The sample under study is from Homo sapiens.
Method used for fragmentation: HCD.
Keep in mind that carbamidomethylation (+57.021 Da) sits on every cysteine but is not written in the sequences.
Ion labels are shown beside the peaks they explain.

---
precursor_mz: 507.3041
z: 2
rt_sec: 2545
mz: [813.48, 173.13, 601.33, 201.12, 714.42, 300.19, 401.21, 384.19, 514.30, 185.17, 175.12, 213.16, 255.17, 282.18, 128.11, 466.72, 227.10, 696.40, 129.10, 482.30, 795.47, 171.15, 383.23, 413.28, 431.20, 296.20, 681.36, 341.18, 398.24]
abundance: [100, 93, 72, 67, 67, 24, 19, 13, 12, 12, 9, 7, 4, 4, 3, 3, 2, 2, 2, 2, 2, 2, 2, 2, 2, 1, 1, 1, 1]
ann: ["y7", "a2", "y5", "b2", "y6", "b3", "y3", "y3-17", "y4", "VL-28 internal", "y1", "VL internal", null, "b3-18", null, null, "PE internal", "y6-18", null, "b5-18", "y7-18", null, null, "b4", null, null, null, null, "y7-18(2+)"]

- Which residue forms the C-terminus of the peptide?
  Arginine [R].

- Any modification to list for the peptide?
  No, nothing to report.

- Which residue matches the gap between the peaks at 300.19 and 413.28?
  It works out to 113.09, which fits leucine or isoleucine (L/I) (residue mass 113.08).

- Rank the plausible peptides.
  TVVLSLPER
P(correct): 0.99

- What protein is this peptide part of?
  Cerebral cavernous malformations 2 protein (CCM2, Q9BSQ5), residues 44 to 52.

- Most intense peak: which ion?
  The peak at m/z 813.48 is assigned to y7, which represents the last 7 residues (VLSLPER), charge 1+.

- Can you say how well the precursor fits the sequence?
  Error +1.9 ppm vs. calculated m/z 507.3031.

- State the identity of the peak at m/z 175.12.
  The peak at m/z 175.12 is the ion y1, which here means the last residue (R), charge 1+.